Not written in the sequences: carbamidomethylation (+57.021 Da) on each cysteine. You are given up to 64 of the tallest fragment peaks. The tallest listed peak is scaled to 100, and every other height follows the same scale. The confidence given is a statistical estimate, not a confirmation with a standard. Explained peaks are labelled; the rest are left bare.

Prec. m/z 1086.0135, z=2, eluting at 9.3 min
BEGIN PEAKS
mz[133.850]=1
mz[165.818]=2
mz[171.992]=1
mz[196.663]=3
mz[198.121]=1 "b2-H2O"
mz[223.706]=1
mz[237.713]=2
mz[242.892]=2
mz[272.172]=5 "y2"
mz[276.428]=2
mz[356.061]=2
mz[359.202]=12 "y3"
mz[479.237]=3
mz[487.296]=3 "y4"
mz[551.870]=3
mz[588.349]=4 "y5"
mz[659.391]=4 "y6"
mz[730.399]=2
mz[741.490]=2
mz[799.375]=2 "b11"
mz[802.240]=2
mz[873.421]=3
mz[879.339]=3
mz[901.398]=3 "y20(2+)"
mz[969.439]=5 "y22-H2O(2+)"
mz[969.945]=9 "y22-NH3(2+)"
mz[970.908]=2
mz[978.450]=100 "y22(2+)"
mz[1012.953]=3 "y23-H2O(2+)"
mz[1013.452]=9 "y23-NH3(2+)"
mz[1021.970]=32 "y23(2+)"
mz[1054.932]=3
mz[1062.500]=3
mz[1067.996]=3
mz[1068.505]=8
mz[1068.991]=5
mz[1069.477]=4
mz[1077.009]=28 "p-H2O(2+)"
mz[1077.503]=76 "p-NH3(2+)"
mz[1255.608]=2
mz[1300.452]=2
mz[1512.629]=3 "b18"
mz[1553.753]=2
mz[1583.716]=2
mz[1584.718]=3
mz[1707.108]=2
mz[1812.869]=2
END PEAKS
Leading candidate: KSPGGGGGGGSGNDNNQAATKSPR, 90%
PTMs: none; Calculated monoisotopic mass: 2170.0111 Da; Mass error: +0.6 ppm; Intensity explained: 79%; Order not shown by the fragments: P3-G4, G5-S11, G12-A18, P23-R24

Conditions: How were the ions fragmented? By HCD. No biological sample was used; the peptides were synthesised.